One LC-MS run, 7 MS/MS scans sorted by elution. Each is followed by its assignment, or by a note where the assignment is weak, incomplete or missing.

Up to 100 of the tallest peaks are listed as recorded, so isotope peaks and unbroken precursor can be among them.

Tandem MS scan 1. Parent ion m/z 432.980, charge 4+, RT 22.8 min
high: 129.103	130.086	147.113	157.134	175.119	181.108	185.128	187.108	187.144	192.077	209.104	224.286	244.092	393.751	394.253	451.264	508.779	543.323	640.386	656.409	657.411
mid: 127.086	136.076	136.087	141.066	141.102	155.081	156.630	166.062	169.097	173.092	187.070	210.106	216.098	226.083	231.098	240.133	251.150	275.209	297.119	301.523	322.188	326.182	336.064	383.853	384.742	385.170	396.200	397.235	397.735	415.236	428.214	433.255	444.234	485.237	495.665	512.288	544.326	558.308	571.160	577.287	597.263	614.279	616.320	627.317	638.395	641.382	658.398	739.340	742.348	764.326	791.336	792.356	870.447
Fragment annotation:
ion	m/z
y1-H2O	129.103
a2	157.134
y7^2	393.751
y1	147.113
y8^2	451.264
y1-NH3	130.086
y9^2	508.779
y7^2 iso1	394.253
b2	185.128
y2	275.209
y10^2	558.308
b4	428.214
b6	614.279
Potential peptides: {"ALNEADVDN[Deamidated]NRGALKK": 0.95}

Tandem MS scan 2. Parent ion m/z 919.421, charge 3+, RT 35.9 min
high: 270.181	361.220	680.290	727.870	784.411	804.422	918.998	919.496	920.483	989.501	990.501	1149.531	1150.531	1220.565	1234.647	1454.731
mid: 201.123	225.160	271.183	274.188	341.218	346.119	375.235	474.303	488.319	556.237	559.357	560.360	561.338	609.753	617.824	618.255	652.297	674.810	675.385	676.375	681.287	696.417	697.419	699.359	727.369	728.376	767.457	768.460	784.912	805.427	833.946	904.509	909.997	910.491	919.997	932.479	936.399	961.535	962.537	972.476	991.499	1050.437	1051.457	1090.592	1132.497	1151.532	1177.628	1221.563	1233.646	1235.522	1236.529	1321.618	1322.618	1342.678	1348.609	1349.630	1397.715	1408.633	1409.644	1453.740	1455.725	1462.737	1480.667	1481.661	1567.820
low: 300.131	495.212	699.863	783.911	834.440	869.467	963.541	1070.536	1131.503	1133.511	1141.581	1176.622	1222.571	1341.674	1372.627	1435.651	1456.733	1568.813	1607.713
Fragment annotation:
ion	m/z
y9	989.501
y10	1149.531
y3	361.220
y10 iso1	1150.531
y11	1220.565
b5	680.290
y9 iso1	990.501
y7	804.422
y6	675.385
y5	561.338
b10	1235.522
y8	932.479
y13	1408.633
y12	1321.618
y11 iso1	1221.563
y12-H2O^2	652.297
b11	1348.609
b10^2	618.255
y10-NH3	1132.497
y4	474.303
y12 iso1	1322.618
y7 iso1	805.427
y10 iso2	1151.532
int PQNTD	556.237
y13 iso1	1409.644
b10-NH3^2	609.753
y9-NH3	972.476
int C[Carbamidomethyl]GQ	346.119
b5 iso1	681.287
y9 iso2	991.499
b10 iso1	1236.529
int LS	201.123
y2	274.188
b11^2	674.810
b14	1607.713
b12	1435.651
y11 iso2	1222.571
b3	300.131
int NWH[Carbamidomethyl]	495.212
y10-H2O	1131.503
Potential peptides: {"NANWH[Carbamidomethyl]PQNTDLSTAC[Carbamidomethyl]GQENSISVR": 0.70}

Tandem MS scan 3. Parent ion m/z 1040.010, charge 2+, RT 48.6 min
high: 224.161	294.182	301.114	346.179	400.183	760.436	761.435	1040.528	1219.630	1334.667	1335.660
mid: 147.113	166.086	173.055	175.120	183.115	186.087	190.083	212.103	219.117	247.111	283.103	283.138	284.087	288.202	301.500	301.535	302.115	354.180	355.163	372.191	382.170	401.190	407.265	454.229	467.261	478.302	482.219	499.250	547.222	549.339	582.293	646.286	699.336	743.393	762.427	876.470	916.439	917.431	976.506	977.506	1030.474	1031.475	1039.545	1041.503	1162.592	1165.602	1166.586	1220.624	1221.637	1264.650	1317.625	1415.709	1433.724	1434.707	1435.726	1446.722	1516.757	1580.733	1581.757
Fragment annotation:
ion	m/z
y7	760.436
b3	301.114
b4	400.183
y13	1334.667
y7 iso1	761.435
y13 iso1	1335.660
y12	1219.630
int VVM[Oxidation]	346.179
y2	294.182
b6	646.286
int VM[Oxidation]	247.111
b5	499.250
y9	976.506
y14	1433.724
a4	372.191
b3-H2O	283.103
int GQ	186.087
y5	549.339
b2	173.055
y9 iso1	977.506
y3	407.265
b4 iso1	401.190
int VM[Oxidation]-CO	219.117
int PN	212.103
y4	478.302
int PNA	283.138
y15-CH4SO	1516.757
y12 iso1	1220.624
b4-H2O	382.170
y1	147.113
int PNAAL	467.261
y13-NH3	1317.625
y12 iso2	1221.637
y14-H2O	1415.709
b3 iso1	302.115
b3-NH3	284.087
Potential peptides: {"DGQVVM[Oxidation]VN[Deamidated]GSVTDPNAALFK": 0.99}

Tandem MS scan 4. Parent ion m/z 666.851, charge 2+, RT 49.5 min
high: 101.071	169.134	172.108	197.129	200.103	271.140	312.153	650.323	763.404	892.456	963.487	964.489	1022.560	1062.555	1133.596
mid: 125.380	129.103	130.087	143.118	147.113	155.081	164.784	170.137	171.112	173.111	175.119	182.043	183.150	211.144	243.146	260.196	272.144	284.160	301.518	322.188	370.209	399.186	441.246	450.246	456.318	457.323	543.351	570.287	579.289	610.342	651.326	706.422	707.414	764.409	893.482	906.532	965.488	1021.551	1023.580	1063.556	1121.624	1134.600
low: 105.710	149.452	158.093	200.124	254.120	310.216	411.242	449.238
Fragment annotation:
ion	m/z
b2	200.103
b3	271.140
a2	172.108
y8	963.487
a1	101.071
y10	1133.596
y7	892.456
y8 iso1	964.489
y9	1062.555
y5	650.323
y6	763.404
y4	579.289
b4	370.209
y1	175.119
y10 iso1	1134.600
y9 iso1	1063.556
int AV	171.112
y6 iso1	764.409
b5	441.246
y5 iso1	651.326
b6	570.287
int AV-CO	143.118
a3	243.146
y3	450.246
b3 iso1	272.144
y2	322.188
y8 iso2	965.488
a2 iso1	173.111
y1-NH3	158.093
Potential peptides: {"[Carbamidomethyl]-AAAVAELAEQFR": 0.70}

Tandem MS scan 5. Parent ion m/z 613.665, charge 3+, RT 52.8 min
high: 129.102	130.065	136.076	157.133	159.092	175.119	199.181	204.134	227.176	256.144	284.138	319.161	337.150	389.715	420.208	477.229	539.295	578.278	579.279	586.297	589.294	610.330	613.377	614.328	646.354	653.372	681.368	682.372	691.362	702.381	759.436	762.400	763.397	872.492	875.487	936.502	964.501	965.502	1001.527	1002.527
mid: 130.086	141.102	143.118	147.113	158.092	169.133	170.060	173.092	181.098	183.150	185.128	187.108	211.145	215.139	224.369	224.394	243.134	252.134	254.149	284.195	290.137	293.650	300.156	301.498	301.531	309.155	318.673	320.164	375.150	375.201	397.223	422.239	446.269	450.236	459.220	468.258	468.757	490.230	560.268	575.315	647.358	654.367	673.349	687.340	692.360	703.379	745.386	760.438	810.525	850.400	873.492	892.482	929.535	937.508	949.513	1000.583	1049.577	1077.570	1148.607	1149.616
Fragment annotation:
ion	m/z
b7	681.368
b9	964.501
y6	578.278
y8	762.400
y2	204.134
y1-H2O	129.102
b5	539.295
a7	653.372
y5	477.229
b7 iso1	682.372
y3	319.161
b9 iso1	965.502
y7	691.362
a9	936.502
W immonium	159.092
y9	875.487
b6	610.330
y8 iso1	763.397
y6 iso1	579.279
y4	420.208
b8^2	389.715
y7 iso1	692.360
y6-H2O	560.268
b11	1148.607
a9 iso1	937.508
y2-NH3	187.108
b11 iso1	1149.616
int TGTN[Deamidated]	375.150
int PWL	397.223
y3 iso1	320.164
y1-NH3	130.086
y1	147.113
y5-H2O	459.220
int APWL	468.258
y7-H2O	673.349
Potential peptides: {"LRGPDAAPWLAITGTN[Deamidated]GK": 0.99}

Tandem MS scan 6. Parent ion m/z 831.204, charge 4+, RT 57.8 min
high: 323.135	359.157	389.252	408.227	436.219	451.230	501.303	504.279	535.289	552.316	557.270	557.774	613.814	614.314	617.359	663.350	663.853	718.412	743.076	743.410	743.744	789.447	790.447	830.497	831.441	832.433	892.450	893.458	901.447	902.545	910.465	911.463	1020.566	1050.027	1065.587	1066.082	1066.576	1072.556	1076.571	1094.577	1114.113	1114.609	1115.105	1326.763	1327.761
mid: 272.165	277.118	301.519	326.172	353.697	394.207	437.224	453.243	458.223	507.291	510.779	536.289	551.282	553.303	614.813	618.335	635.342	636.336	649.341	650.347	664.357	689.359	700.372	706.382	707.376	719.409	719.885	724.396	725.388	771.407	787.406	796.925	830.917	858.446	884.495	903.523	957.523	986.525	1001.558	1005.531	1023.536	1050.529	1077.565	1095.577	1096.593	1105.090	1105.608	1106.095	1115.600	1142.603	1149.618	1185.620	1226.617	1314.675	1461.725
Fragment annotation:
ion	m/z
b10	910.465
y22^2	1114.113
y22^2 iso1	1114.609
y4	389.252
y5	504.279
y8	789.447
b10 iso1	911.463
y9	902.545
b5-NH3	436.219
y22^2 iso2	1115.105
y21^2 iso1	1066.082
y22^3 iso1	743.410
y22^3	743.076
y13	1326.763
int TAAD	359.157
b12-H2O	1076.571
b6-NH3	535.289
b6	552.316
y21^2	1065.587
y22^3 iso2	743.744
y7	718.412
y13 iso1	1327.761
b12	1094.577
b10-H2O	892.450
b10-H2O iso1	893.458
y6	617.359
y8 iso1	790.447
b4-NH3	323.135
y10^2	501.303
y21^2 iso2	1066.576
b7-NH3	636.336
b5	453.243
b11	1023.536
y22^2 iso3	1115.600
b11-H2O	1005.531
b12-H2O iso1	1077.565
y22-H2O^2	1105.090
b12 iso1	1095.577
b8-H2O	706.382
b6-NH3 iso1	536.289
int PPAGVE	551.282
y9^3	301.519
y23^2	1149.618
int PDL	326.172
b8-NH3	707.376
y22-NH3^2	1105.608
y7 iso1	719.409
b8	724.396
b5-NH3 iso1	437.224
b7-H2O	635.342
Potential peptides: {"QGPGLVTAADIAPPAGVEVHNPDLVLATLN[Deamidated]GKGK selected as M+1": 0.90}

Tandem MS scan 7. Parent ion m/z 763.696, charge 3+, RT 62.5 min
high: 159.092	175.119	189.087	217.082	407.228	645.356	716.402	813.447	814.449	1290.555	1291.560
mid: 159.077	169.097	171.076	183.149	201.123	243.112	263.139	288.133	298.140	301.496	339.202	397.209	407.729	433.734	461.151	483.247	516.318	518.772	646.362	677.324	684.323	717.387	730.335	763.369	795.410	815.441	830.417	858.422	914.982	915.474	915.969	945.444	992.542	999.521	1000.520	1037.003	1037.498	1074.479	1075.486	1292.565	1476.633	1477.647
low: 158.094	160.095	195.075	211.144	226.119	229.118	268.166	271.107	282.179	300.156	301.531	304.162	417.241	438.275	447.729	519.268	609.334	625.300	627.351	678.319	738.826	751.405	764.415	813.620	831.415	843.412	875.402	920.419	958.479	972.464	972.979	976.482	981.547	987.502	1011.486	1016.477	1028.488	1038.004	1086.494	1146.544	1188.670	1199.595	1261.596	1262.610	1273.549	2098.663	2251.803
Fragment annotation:
ion	m/z
y7	813.447
W immonium	159.092
y7 iso1	814.449
b10	1290.555
a2	189.087
y6	716.402
b2	217.082
b10 iso1	1291.560
y5	645.356
y7^2	407.228
y1	175.119
y4	516.318
y8	999.521
y14^2	914.982
y16^2 iso1	1037.498
b11	1476.633
b6	730.335
int PA	169.097
int PAE	298.140
int DI-CO	201.123
y8 iso1	1000.520
y16^2	1037.003
int PAEV	397.209
b10 iso2	1292.565
y13^2	858.422
b11 iso1	1477.647
b4	461.151
y5 iso1	646.362
y7^2 iso1	407.729
y15^2	972.464
y16^2 iso2	1038.004
y5-H2O	627.351
y16-NH3^2	1028.488
y3	417.241
W immonium iso1	160.095
y2	304.162
int DI	229.118
b11^2	738.826
b10-NH3	1273.549
y1-NH3	158.094
b7	843.412
int AEV	300.156
Potential peptides: {"SEEDIRINW[Dioxidation]DWPAEVLER": 0.55}

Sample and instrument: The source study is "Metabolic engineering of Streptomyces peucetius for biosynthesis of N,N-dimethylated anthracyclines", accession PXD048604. This sample is of Streptomyces peucetius subsp. caesius origin. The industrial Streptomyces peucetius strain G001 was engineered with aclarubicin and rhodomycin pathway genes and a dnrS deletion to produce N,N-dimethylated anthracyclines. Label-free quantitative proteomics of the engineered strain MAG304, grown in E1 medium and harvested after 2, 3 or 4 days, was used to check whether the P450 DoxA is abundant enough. Digested with trypsin. The spectra come from Q Exactive HF, and fragmentation was by HCD.